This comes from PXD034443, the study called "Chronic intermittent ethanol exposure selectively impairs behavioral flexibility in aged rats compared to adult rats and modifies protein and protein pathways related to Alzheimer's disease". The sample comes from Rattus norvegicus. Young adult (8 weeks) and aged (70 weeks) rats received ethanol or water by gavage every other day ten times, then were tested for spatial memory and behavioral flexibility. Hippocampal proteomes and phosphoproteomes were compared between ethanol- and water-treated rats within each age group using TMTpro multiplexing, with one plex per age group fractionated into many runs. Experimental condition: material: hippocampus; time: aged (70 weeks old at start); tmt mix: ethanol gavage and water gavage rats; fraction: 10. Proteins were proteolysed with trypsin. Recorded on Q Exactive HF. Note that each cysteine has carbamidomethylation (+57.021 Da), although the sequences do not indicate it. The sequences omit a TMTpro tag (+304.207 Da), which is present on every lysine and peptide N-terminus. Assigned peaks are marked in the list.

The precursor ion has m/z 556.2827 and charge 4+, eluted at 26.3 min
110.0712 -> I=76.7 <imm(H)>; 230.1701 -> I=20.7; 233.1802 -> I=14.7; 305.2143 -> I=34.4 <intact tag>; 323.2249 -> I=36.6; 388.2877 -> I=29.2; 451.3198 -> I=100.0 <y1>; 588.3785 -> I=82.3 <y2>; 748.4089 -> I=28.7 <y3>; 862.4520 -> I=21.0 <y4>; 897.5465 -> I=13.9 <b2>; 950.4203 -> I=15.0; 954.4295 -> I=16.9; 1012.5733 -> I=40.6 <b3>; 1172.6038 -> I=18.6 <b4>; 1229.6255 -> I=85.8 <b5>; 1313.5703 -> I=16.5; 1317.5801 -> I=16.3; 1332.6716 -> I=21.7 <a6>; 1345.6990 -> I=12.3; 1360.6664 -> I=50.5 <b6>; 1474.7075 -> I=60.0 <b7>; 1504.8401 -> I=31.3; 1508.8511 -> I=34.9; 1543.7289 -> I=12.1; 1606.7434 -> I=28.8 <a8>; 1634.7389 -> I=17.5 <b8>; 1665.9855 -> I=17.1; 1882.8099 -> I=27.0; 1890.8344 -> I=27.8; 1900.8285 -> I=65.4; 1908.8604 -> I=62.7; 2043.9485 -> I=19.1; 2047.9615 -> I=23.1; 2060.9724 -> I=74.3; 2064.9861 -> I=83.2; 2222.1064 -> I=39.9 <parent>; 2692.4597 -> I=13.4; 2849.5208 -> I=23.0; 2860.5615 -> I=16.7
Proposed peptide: CKDCGMNCHK
Confidence: confident
Elemental formula: C72[13C]21H155N21[15N]6O26S4
Precursor error: -1.3 ppm
Share of listed intensity explained: 50%
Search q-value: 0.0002
Precursor neutral mass: 2221.102 Da